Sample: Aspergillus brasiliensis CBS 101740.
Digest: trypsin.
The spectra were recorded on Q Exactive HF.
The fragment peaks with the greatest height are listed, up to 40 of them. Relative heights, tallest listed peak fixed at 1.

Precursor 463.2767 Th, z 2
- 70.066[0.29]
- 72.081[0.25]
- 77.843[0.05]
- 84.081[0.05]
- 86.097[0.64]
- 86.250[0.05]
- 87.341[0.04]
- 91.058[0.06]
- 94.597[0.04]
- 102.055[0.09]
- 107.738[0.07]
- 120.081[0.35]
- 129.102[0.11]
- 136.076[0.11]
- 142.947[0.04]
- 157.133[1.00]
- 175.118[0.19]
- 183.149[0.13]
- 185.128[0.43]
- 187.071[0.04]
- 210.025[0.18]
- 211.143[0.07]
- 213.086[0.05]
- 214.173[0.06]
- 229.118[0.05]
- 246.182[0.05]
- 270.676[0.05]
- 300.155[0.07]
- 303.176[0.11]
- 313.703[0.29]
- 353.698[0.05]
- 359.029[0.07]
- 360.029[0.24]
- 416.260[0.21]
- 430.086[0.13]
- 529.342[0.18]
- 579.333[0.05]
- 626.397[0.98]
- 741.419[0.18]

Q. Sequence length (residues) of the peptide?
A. Residue count: 8.

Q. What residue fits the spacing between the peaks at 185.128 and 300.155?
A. The residue mass of aspartate (D) is 115.027, which matches the gap of 115.027.

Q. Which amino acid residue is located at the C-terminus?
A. R (arginine).

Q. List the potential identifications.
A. ALDPLLQR [99%]

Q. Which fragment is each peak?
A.
175.118,y1 +R
303.176,y2 +Q
416.260,y3 +L
529.342,y4 +L
626.397,y5 +P
313.703,y5²⁺
741.419,y6 +D
185.128,b2 +AL
300.155,b3 +D
157.133,a2
183.149,int. PL-CO
211.143,int. PL
213.086,int. DP
229.118,int. LD
70.066,immonium P
86.097,immonium L/I

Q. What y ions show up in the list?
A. y1, y2, y3, y4, y5 and y6.

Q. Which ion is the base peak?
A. The ion at m/z 157.133 is a2, corresponding to the first 2 residues (AL), charge 1+, minus CO.